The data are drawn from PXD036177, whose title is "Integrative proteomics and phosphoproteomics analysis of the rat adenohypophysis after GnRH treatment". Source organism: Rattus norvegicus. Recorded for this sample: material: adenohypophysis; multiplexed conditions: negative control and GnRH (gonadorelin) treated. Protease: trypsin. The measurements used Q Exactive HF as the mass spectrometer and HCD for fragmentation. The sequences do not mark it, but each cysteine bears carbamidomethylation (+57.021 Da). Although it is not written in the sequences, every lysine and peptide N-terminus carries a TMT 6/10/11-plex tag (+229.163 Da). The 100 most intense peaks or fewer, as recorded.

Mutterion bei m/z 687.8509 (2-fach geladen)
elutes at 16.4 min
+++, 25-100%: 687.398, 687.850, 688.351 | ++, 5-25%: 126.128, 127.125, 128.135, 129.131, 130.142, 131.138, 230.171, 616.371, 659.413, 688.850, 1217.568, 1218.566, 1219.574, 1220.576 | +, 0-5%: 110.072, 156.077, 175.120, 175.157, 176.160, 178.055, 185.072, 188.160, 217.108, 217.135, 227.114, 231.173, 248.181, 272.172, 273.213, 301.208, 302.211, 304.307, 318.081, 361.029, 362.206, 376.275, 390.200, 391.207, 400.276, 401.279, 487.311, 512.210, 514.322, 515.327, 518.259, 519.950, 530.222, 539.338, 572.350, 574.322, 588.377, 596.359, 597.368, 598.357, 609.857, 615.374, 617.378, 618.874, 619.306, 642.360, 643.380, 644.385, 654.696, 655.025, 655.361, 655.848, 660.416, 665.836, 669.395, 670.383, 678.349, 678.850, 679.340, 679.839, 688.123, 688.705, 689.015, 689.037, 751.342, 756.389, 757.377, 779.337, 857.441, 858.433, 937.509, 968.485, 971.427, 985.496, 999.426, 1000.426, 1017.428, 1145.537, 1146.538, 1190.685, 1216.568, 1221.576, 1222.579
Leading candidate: CQTCGYK (prob. 0.99)
Theoretical neutral mass: 1373.6837 Da; Precursor mass error: +2.6 ppm; Explained intensity: 63%; Bonds covered: 6 of 6; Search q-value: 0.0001; Stretches of unproven order: none
Fragment assignments:
* 376.275 = y1
* 539.338 = y2
* 596.359 = y3
* 756.389 = y4
* 857.441 = y5
* 985.496 = y6
* 390.200 = b1
* 518.259 = b2
* 619.306 = b3
* 779.337 = b4
* 999.426 = b6
* 362.206 = a1
* 751.342 = a4
* 971.427 = a6
* 679.340 = prec-NH3^2
* 687.850 = prec^2
* 230.171 = tag ion
* 126.128 = reporter ion
* 127.125 = reporter ion
* 128.135 = reporter ion
* 129.131 = reporter ion
* 130.142 = reporter ion
* 131.138 = reporter ion
* 231.173 = tag ion 13C
* 391.207 = b1 13C
* 597.368 = y3 13C
* 679.839 = prec-NH3^2 13C
* 688.351 = prec^2 13C
* 688.850 = prec^2 13C2
* 1000.426 = b6 13C